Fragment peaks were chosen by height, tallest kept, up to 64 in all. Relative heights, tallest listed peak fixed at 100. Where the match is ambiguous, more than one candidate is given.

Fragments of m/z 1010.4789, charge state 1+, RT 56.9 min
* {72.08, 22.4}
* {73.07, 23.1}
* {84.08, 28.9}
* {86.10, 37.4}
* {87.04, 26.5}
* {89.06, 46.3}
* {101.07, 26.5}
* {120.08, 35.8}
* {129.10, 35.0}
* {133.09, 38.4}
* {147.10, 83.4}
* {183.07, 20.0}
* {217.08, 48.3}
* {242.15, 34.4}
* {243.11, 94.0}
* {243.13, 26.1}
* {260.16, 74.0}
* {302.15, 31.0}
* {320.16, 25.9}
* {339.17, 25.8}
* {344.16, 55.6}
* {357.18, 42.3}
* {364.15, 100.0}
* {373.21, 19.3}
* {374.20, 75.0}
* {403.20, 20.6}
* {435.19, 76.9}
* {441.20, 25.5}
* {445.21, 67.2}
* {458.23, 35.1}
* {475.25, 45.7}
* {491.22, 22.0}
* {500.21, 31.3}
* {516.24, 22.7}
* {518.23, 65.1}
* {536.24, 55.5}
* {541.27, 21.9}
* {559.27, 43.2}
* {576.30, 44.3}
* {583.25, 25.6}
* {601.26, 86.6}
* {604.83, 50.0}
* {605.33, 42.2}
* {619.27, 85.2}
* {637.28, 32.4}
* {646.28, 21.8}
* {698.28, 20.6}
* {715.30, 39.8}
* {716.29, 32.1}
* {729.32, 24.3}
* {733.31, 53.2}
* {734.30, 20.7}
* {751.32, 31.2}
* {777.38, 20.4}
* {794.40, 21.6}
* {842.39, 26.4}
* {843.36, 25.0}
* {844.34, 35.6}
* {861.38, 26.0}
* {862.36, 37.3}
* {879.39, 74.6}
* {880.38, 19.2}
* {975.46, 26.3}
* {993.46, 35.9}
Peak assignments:
86.10,immonium L/I
101.07,immonium Q
120.08,immonium F
217.08,b(2)
242.15,y(2)-H2O
243.11,int. NQ
260.16,y(2)
302.15,int. FAT-H2O
320.16,int. FAT
344.16,int. TNQ
364.15,b(3)
374.20,y(3)
435.19,b(4)
445.21,int. TTNQ
458.23,y(4)-NH3
475.25,y(4)
518.23,b(5)-H2O
536.24,b(5)
559.27,y(5)-NH3
576.30,y(5)
619.27,b(6)-H2O
637.28,b(6)
733.31,b(7)-H2O
734.30,b(7)-NH3
751.32,b(7)
777.38,y(7)-NH3
794.40,y(7)
861.38,b(8)-H2O
862.36,b(8)-NH3
879.39,b(8)
993.46,precursor-NH3
Suggested sequence: SEFATTNQI
Confidence: 99%
Modifications: none
Explained intensity: 59%
Cleavages seen: 7 of 8
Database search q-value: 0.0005
Protein: COMM domain-containing protein 7 (COMMD7, Q86VX2)
Species: Homo sapiens
Precursor neutral mass: 1009.472 Da

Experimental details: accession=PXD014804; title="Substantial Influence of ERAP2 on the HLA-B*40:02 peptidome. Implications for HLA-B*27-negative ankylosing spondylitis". Source organism: Homo sapiens. These peptides were analyzed without prior protease digestion. For these measurements the instrument was Q Exactive and fragmentation was done by HCD.